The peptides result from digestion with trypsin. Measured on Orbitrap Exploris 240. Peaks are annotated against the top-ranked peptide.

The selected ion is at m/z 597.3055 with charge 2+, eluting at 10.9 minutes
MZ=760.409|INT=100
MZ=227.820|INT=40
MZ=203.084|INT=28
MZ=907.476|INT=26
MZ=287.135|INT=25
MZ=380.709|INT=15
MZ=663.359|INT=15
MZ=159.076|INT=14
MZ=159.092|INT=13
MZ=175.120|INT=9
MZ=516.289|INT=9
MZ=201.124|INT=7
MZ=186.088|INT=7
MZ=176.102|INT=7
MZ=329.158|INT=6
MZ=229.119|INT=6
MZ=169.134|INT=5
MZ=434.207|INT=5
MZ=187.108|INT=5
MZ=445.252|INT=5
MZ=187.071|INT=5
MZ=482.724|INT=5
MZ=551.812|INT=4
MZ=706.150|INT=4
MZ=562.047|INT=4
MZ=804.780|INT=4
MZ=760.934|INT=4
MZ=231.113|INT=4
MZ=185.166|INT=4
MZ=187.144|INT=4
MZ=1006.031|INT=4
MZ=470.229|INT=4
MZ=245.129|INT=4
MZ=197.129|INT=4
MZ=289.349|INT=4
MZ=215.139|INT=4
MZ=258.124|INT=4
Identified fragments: {"175.120": "y1 +R", "445.252": "y4 +VNG", "516.289": "y5 +A", "663.359": "y6 +F", "760.409": "y7 +P", "380.709": "y7++", "907.476": "y8 +F", "159.076": "b2 +TG", "287.135": "b3 +Q", "434.207": "b4 +F", "329.158": "y3-NH3", "186.088": "int GQ", "245.129": "int FP"}
Candidate: TGQFPFAVNGR
Estimated confidence: 99%
Modifications: none; Monoisotopic mass: 1192.5989 Da; Precursor mass error: -2.1 ppm; Explained intensity: 57%; Cleavages seen: 7 of 10; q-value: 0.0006; Precursor neutral mass: 1192.596 Da; Residues the ladder does not order: T1-G2, V8-G10